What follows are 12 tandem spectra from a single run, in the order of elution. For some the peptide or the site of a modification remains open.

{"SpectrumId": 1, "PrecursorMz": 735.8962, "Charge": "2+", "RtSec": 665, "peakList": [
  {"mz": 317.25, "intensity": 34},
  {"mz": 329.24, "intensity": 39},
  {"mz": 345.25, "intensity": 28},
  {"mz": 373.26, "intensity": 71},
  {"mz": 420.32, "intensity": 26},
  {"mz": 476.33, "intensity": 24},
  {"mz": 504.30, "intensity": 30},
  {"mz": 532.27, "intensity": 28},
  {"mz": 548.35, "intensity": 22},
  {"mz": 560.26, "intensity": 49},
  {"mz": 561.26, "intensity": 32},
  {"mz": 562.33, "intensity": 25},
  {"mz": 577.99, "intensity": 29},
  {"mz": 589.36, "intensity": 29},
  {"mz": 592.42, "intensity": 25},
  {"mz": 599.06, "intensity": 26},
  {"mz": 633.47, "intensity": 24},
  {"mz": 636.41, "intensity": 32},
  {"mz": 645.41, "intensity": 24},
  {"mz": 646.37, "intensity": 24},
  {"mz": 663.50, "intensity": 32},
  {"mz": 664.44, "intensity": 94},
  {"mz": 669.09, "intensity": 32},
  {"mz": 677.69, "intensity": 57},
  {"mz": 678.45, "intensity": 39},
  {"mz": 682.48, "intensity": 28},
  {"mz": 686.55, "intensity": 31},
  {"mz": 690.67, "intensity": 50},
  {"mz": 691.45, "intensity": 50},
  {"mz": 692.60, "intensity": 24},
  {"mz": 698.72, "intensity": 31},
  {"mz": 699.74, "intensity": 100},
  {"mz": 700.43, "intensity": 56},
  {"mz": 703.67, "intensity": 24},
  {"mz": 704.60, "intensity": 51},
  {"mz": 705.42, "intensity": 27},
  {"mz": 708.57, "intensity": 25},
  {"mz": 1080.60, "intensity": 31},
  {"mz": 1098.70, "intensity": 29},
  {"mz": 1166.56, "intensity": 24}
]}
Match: unassigned

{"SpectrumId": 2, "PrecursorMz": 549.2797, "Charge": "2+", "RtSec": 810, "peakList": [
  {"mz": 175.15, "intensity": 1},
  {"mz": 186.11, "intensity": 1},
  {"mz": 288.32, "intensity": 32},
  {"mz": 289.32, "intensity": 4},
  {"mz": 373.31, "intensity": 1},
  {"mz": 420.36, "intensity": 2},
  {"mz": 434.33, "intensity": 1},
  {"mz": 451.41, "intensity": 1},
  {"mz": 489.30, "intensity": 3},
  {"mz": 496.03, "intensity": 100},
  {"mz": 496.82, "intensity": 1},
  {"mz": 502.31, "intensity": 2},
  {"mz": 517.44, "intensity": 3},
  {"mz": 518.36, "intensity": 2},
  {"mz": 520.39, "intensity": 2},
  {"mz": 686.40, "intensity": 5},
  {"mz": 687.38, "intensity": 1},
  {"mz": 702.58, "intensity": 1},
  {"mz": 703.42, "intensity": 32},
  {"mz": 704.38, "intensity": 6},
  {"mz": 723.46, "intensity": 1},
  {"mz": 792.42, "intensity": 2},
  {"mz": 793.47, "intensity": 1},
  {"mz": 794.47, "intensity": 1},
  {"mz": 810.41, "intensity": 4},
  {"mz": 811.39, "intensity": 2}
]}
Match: [+304.2054]-DGMDTVR
How sure: about even
Other candidates: none found
Assignments: 420.36 [b1]

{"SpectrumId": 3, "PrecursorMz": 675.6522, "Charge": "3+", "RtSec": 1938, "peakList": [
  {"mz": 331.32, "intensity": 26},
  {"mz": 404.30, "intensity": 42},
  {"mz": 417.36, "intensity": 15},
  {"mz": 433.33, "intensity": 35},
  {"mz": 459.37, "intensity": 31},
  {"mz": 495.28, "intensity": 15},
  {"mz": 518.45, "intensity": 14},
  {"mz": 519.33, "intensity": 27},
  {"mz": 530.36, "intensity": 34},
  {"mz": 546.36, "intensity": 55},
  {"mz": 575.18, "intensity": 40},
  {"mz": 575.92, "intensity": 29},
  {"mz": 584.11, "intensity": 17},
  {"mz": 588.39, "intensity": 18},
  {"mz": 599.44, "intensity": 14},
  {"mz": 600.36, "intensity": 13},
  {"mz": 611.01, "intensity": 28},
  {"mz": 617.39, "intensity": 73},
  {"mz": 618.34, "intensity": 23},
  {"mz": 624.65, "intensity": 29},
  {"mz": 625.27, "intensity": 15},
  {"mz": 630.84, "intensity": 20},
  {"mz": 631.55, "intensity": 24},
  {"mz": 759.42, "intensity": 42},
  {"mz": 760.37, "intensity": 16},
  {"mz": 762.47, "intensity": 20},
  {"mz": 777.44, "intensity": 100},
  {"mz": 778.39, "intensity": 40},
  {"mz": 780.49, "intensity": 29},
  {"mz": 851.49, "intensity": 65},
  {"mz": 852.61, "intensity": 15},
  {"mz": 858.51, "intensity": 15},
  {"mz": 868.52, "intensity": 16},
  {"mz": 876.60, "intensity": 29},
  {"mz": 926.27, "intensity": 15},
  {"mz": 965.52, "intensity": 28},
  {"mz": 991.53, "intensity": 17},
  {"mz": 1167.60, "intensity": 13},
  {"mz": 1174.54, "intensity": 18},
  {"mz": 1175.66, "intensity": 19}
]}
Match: unassigned

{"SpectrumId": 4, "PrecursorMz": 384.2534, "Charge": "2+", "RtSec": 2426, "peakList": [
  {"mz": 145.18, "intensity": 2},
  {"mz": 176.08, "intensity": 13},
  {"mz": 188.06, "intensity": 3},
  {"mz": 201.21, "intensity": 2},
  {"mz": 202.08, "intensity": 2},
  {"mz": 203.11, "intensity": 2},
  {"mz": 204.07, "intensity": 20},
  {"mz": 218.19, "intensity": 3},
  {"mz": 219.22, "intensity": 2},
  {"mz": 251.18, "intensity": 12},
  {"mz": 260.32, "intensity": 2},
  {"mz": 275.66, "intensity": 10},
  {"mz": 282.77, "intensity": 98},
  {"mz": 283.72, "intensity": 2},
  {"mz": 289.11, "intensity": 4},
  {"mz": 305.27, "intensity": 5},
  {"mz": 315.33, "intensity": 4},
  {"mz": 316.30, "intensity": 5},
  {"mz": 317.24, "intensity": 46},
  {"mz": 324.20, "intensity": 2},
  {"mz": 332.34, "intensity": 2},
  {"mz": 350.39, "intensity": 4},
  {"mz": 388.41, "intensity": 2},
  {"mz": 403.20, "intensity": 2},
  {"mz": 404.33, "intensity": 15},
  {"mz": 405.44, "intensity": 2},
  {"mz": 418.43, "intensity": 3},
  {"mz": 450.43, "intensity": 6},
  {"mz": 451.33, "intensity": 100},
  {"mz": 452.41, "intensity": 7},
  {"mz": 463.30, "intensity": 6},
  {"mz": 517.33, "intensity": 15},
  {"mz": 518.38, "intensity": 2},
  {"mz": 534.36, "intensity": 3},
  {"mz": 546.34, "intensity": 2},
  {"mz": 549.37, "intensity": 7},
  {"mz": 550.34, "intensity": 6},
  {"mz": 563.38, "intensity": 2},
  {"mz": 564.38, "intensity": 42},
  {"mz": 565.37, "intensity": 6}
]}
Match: no peptide assigned

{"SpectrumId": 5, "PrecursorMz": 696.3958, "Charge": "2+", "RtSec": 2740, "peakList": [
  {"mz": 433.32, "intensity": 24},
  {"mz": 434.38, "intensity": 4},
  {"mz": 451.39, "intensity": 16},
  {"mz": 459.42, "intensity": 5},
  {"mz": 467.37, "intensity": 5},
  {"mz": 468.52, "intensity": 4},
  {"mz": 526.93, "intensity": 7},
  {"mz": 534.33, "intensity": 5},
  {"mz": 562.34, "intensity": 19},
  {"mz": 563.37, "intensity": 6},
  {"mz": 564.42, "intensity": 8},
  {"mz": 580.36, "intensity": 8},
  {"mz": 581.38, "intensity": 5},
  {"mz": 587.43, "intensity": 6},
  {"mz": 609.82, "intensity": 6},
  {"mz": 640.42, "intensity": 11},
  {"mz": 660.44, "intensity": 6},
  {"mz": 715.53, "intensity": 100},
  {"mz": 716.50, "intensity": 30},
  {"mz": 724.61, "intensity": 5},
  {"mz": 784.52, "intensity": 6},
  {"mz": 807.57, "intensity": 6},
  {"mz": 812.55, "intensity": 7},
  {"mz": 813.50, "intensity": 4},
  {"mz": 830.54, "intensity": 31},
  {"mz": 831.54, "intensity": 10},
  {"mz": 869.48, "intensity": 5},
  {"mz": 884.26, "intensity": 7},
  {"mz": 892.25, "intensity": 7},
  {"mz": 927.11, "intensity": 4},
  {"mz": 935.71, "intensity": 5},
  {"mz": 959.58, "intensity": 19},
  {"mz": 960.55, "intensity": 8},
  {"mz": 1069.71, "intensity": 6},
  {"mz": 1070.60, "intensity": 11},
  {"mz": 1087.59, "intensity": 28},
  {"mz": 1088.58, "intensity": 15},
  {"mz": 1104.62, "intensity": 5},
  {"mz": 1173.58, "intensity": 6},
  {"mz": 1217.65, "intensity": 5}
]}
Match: no peptide assigned

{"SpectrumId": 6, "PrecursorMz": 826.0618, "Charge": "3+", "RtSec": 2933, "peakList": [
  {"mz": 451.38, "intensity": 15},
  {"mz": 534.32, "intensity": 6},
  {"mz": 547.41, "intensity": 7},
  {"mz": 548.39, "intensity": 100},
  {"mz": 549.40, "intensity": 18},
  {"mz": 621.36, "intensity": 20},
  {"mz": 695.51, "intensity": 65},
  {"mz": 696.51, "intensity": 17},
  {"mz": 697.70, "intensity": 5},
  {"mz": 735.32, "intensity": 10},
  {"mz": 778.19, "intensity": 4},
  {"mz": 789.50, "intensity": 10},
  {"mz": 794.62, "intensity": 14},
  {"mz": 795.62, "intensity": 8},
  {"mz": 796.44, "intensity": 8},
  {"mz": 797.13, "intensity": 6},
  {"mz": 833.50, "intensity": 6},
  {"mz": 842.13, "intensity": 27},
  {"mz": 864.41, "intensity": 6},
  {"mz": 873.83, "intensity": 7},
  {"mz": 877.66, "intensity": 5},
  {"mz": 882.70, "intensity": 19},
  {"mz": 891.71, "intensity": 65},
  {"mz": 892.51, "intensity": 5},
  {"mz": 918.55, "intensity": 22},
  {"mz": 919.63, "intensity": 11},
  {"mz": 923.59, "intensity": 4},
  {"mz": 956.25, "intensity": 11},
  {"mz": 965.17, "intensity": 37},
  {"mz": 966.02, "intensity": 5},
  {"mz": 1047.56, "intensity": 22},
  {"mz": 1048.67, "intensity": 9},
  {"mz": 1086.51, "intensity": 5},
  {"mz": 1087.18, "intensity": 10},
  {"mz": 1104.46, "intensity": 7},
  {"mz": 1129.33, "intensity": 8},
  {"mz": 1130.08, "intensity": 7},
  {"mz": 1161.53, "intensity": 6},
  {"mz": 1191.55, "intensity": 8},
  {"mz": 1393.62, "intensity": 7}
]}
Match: unknown

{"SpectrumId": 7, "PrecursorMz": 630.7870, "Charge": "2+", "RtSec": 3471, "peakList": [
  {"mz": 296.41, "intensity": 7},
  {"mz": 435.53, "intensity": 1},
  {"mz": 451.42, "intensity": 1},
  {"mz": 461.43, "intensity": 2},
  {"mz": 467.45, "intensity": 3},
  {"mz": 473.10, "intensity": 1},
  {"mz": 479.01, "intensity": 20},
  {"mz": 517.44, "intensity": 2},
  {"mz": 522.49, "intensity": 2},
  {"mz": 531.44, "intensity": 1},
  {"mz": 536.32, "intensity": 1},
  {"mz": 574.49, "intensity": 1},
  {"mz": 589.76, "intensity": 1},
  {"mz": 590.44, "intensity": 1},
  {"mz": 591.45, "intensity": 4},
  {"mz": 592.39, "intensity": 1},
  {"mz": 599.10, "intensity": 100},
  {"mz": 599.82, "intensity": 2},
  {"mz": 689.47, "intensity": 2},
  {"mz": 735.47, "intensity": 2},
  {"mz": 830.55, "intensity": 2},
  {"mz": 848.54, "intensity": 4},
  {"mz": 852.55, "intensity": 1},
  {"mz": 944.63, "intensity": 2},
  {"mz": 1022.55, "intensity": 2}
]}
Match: [+42.0106]-M[+15.9949]DSYDLFRR
How sure: highly likely
Other candidates: none found
Assignments: 296.41 [y4(2+)]; 479.01 [y7(2+)]; 591.45 [y4]; 592.39 [y4 iso1]; 689.47 [y5-NH3]

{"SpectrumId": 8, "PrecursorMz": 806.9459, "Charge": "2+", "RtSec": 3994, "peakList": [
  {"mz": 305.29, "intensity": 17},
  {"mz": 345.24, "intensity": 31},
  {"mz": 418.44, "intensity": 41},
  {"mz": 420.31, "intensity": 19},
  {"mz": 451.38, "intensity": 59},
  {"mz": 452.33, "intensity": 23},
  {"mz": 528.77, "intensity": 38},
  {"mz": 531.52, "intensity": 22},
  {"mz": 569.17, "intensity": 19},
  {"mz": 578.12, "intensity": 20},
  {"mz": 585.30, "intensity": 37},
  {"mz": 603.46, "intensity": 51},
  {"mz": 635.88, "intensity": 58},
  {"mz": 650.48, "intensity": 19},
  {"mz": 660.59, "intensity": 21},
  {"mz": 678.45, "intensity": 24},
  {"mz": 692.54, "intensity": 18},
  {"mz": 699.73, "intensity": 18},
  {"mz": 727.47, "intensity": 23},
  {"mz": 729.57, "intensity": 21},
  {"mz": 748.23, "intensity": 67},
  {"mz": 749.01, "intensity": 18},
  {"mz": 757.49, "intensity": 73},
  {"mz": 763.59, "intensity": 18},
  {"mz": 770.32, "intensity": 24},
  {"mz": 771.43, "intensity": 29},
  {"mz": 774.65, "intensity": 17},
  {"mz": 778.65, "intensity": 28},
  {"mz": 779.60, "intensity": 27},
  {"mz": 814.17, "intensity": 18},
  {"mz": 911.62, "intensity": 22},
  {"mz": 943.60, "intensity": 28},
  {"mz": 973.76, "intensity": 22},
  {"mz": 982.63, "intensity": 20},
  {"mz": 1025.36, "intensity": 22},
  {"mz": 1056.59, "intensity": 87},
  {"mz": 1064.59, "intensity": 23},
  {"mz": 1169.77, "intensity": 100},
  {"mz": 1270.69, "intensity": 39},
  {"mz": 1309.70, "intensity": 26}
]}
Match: unidentified

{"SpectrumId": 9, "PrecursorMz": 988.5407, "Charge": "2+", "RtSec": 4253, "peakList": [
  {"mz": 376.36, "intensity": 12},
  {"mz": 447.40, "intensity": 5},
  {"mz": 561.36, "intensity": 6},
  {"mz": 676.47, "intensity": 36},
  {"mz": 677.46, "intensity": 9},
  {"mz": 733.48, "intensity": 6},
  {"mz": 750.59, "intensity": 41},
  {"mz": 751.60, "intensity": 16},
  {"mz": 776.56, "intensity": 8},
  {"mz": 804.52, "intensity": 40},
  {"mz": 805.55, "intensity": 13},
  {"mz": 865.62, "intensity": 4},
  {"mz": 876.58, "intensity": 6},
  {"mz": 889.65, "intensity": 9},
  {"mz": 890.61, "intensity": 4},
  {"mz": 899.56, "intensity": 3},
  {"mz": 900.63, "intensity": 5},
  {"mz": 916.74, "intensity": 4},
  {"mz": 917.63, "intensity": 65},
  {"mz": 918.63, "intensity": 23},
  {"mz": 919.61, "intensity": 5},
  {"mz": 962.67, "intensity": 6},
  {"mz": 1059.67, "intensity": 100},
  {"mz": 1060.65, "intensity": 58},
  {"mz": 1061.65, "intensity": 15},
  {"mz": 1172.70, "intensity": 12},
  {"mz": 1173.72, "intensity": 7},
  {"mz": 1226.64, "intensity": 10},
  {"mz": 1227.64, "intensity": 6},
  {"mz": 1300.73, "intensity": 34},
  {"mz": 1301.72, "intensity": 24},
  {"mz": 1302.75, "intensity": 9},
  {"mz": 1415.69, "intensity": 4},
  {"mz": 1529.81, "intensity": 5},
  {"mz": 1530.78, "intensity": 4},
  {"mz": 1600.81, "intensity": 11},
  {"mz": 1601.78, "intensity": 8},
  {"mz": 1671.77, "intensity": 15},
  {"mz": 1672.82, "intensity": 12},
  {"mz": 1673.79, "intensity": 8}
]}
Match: no peptide assigned

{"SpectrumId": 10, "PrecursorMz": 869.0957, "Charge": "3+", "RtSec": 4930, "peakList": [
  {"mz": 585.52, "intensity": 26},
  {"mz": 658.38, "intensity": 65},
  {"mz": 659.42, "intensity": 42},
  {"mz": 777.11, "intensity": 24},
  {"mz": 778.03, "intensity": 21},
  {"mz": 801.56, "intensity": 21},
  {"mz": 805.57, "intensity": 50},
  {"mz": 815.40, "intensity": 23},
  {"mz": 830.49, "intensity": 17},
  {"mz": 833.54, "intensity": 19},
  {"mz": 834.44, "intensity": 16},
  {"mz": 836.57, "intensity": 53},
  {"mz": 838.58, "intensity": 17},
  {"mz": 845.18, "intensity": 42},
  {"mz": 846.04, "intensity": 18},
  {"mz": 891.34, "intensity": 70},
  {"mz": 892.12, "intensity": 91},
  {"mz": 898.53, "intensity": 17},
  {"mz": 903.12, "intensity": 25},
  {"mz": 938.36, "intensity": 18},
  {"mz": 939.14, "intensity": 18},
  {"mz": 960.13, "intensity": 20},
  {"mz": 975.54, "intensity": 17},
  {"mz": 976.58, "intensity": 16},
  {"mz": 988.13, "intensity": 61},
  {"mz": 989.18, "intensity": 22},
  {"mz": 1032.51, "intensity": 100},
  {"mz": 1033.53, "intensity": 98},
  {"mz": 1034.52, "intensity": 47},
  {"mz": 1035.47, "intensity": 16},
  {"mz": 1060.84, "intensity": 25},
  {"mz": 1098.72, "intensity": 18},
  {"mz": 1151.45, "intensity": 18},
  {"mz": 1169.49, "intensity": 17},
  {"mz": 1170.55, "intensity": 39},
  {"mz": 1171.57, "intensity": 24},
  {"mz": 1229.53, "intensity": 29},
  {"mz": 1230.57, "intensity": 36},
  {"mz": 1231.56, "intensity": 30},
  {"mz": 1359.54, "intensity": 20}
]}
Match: not identified

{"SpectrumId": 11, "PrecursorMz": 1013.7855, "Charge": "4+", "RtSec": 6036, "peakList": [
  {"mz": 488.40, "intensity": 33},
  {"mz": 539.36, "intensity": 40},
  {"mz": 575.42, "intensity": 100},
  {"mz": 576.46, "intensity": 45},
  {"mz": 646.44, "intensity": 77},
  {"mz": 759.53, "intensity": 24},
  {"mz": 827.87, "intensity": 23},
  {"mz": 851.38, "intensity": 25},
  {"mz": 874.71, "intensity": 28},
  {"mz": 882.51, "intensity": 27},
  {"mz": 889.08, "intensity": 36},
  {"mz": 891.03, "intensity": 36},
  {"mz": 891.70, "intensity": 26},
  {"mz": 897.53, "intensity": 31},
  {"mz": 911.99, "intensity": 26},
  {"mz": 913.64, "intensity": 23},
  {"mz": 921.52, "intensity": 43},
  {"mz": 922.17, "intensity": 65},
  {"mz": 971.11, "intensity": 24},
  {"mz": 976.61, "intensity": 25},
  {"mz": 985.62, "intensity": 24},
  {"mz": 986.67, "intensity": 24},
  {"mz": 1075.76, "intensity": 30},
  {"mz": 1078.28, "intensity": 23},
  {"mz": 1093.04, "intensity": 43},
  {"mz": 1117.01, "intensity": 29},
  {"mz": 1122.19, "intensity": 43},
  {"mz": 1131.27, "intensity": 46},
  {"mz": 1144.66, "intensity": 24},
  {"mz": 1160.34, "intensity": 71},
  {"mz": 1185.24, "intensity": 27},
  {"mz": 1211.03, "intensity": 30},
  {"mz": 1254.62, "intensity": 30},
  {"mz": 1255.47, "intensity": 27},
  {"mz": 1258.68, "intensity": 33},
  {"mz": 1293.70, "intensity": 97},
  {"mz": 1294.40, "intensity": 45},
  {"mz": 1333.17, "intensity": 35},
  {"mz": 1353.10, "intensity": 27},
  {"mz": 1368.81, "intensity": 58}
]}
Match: none found

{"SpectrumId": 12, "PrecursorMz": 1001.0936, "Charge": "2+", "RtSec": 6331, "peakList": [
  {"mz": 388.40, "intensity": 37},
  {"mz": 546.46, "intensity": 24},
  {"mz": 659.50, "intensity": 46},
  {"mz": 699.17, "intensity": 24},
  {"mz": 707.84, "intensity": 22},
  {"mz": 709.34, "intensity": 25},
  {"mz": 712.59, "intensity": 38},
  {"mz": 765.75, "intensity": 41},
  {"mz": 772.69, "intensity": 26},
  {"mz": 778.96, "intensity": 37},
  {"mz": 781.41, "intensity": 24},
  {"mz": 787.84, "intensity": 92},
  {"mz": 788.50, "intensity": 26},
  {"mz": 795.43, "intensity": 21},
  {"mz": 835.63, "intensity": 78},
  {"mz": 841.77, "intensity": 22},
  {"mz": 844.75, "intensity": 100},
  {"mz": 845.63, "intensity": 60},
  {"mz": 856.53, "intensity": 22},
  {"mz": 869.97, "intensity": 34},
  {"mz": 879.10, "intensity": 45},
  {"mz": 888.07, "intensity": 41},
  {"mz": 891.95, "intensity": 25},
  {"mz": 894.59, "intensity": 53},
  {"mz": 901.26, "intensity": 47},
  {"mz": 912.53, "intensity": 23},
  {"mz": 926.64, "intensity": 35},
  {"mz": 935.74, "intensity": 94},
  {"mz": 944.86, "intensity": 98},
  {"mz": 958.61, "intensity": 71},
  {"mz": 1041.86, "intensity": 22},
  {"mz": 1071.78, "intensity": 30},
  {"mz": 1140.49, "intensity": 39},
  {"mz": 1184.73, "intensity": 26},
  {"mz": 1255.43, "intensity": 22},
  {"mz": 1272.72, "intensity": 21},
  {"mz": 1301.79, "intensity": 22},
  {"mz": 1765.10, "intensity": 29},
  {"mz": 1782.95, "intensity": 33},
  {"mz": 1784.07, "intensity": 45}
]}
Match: no reliable match

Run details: The sample was sourced from Rattus rattus. Proteins digested, iTRAQ 8-plex labelled, pooled, fractionated by liquid chromatography (fractions each run separately), analysed by LC-MS/MS on LTQ Orbitrap Velos. Cleavage enzyme: trypsin. Spectra were recorded on LTQ Orbitrap Velos using CID fragmentation. Expect fragment mass errors of up to 0.5 m/z.